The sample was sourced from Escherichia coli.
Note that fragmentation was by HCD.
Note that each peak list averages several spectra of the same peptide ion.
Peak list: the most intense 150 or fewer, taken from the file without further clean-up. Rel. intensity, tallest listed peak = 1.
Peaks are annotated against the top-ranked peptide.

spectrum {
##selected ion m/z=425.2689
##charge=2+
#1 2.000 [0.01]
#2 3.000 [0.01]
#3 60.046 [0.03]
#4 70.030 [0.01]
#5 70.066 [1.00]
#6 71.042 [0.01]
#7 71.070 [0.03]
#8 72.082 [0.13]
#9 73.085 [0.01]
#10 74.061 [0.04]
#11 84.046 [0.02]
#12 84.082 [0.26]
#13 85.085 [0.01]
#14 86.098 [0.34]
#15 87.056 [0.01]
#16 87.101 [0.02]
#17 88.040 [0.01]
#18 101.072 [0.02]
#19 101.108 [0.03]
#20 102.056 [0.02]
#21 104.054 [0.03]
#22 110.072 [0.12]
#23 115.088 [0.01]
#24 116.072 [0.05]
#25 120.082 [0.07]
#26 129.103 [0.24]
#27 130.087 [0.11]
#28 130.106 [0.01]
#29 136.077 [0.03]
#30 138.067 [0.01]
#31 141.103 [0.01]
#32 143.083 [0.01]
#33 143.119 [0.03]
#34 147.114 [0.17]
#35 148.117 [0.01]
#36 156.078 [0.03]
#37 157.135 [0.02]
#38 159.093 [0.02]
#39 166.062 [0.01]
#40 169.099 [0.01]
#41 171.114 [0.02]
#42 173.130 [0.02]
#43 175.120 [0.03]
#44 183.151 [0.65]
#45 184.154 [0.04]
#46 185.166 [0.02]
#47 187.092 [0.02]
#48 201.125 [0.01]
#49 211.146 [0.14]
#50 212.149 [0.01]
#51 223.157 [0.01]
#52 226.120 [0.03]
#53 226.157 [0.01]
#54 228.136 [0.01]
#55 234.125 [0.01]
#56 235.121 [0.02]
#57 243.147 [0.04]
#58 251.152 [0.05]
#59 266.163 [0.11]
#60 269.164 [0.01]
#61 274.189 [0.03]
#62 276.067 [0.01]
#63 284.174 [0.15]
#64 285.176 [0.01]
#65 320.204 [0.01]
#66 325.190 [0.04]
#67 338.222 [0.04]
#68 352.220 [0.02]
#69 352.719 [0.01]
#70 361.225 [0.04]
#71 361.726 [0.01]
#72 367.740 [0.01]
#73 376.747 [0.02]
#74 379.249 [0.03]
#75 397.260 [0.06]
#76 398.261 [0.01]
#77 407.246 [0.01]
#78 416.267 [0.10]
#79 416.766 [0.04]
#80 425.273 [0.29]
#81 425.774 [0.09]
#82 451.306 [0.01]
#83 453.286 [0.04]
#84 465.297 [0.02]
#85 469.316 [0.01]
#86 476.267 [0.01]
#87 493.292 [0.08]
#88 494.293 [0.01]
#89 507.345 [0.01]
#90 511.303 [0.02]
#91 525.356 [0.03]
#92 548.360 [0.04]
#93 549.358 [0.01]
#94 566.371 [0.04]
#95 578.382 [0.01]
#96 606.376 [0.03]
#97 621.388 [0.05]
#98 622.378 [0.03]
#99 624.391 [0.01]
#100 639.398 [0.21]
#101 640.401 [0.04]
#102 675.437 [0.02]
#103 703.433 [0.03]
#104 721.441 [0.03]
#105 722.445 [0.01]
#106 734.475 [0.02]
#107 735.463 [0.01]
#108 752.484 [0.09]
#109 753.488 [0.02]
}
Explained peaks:
* 147.114 = y1 +K
* 284.174 = y2 +H
* 397.260 = y3 +L
* 525.356 = y4 +K
* 639.398 = y5 +N
* 320.204 = y5++
* 752.484 = y6 +I
* 376.747 = y6++
* 211.146 = b2 +PI
* 325.190 = b3 +N
* 453.286 = b4 +K
* 566.371 = b5 +L
* 703.433 = b6 +H
* 352.220 = b6++
* 129.103 = y1-H2O
* 130.087 = y1-NH3
* 266.163 = y2-H2O
* 379.249 = y3-H2O
* 507.345 = y4-H2O
* 622.378 = y5-NH3
* 735.463 = y6-NH3
* 548.360 = b5-H2O
* 183.151 = a2
* 675.437 = a6
* 416.267 = p-H2O++
* 425.273 = p++
* 223.157 = LH-CO internal
* 228.136 = IN internal
* 243.147 = NK internal
* 251.152 = LH internal
* 469.316 = INKL internal
* 493.292 = NKLH internal
* 70.066 = immonium P
* 84.082 = immonium K-NH3
* 86.098 = immonium L/I
* 87.056 = immonium N
* 101.108 = immonium K
* 110.072 = immonium H
* 71.070 = immonium P 13C
* 85.085 = immonium K-NH3 13C
* 87.101 = immonium L/I 13C
* 130.106 = y1-H2O 13C
* 148.117 = y1 13C
* 184.154 = a2 13C
* 212.149 = b2 13C
* 285.176 = y2 13C
* 352.719 = b6++ 13C
* 398.261 = y3 13C
* 416.766 = p-H2O++ 13C
* 425.774 = p++ 13C
* 494.293 = NKLH internal 13C
* 549.358 = b5-H2O 13C
* 640.401 = y5 13C
* 753.488 = y6 13C
Match: PINKLHK - 99%
Modified residues: none | Monoisotopic mass: 848.5232 Da | Matched intensity: 81% | Protein's organism: Escherichia coli | Stretches of unproven order: none